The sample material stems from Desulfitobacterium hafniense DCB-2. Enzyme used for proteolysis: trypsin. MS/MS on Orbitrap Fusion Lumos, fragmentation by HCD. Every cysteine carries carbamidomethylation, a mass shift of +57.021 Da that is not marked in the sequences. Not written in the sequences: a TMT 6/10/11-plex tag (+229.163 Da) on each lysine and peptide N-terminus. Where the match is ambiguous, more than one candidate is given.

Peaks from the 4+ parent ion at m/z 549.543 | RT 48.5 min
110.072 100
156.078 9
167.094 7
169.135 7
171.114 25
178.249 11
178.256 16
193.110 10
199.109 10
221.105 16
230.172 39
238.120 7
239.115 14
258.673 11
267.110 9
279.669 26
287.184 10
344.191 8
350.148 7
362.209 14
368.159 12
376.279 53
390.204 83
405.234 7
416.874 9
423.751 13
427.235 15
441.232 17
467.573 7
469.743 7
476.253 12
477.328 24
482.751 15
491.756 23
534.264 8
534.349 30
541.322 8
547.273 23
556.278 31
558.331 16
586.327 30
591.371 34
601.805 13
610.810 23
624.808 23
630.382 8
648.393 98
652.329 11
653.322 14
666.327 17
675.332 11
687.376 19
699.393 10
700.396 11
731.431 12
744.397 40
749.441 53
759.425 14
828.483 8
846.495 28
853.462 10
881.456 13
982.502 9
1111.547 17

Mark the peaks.
y1 (376.279), y2 (477.328), y3 (534.349), y4 (591.371), y5 (648.393), y6 (749.441), y7 (846.495), y7++ (423.751), y9+++ (362.209), b1 (390.204), b3 (586.327), b4 (687.376), b5 (744.397), b6 (881.456), b6++ (441.232), b7 (982.502), b7++ (491.756), b8 (1111.547), b8++ (556.278), b9++ (624.808), b9+++ (416.874), b10++ (675.332), y3-H2O++ (258.673), y4-H2O++ (287.184), y5-H2O (630.382), y6-H2O (731.431), y7-H2O (828.483), b7-H2O++ (482.751), b8-H2O++ (547.273), b10-H2O++ (666.327), a3 (558.331), a6 (853.462), int TP-CO (171.114), int TP (199.109), int HT-H2O (221.105), int HT (239.115), int Q(+0.98)H (267.110), int HTQ(+0.98)-H2O (350.148), int HTQ(+0.98) (368.159), imm(H) (110.072), intact tag (230.172)

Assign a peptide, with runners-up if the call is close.
  CPVTGHTQ(+0.98)HTPTGGGTK, 0.99